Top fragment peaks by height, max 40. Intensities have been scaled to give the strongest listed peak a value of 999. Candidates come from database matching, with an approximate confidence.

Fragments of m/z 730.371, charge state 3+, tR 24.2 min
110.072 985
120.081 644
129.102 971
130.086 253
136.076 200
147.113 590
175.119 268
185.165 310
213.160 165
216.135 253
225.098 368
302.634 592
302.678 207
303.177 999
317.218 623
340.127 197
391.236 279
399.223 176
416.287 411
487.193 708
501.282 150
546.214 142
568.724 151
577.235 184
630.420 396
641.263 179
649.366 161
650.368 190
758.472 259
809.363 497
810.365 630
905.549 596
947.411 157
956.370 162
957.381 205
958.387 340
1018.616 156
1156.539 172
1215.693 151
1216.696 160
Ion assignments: 110.072 (H immonium); 120.081 (F immonium); 129.102 (y1-H2O); 130.086 (y1-NH3); 147.113 (y1); 185.165 (int. IV-CO); 213.160 (int. IV); 225.098 (b2); 317.218 (y3); 340.127 (b3); 416.287 (y4); 487.193 (b4); 577.235 (b12-H2O(2+)); 630.420 (y6); 641.263 (b6); 758.472 (y7); 905.549 (y8); 956.370 (b9); 1018.616 (y9); 1215.693 (y12-H2O); 1216.696 (y12-NH3)
Suggested sequence: HSDFPGSNNGTGLFQTIVGLK, 99%
Modified residues: none | Monoisotopic mass: 2188.0913 Da | Explained intensity: 59% | Cleavages seen: 12 of 20 | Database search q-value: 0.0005 | From protein: Phosphoribulokinase (LOC100837995, I1ICV8)

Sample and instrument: Taxonomy: Brachypodium distachyon. Recorded for this sample: material: leaf; health: healthy; extract: co-immunoprecipitation eluate, in-gel trypsin digest. Cleaved with trypsin. Spectra were acquired by HCD fragmentation; the instrument was Q Exactive HF.